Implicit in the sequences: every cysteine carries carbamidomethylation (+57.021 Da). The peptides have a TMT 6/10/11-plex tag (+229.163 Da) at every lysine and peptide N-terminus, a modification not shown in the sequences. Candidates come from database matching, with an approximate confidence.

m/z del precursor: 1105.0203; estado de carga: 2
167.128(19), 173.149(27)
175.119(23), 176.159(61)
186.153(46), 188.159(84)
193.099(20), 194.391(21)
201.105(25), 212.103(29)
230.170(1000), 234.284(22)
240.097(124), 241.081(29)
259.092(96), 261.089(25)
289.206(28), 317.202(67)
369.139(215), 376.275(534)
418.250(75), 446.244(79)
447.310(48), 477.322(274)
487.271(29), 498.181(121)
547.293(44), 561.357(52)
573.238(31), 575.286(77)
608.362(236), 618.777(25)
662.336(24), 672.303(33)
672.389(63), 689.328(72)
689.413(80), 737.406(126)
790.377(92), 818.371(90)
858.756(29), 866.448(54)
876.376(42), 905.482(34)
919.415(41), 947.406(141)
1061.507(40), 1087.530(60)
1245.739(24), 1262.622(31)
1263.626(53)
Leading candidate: SEENEEPMETDQNAK
Probability correct: 0.99
Mods: only the fixed ones
Chemical formula: C84[13C]8H147N21[15N]2O37S
Source protein: Heat shock 70 kDa protein 4 (HSPA4, P34932)
Protein positions: 503-517
Organism: Homo sapiens
Observed mass: 2208.026 Da
Residues whose order the peaks leave open: P7-E9, T10-D11
Assignments: 230.170 = whole tag, 376.275 = y1, 947.406 = b6, 790.377 = a5, 818.371 = b5, 689.413 = y4, 446.244 = b2, 575.286 = b3, 418.250 = a2, 689.328 = b4, 317.202 = b1, 672.389 = y4-NH3, 561.357 = y3, 447.310 = y2, 547.293 = a3, 919.415 = a6, 905.482 = y6, 672.303 = b4-NH3, 1262.622 = y9, 289.206 = a1

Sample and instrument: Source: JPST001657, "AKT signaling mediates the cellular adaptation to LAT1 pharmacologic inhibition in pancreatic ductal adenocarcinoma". Material from Homo sapiens was analysed. Conditions of this sample: strain: MIA PaCa-2; material: cells. Peptides were produced with trypsin as the protease. Acquisition instrument: Q Exactive.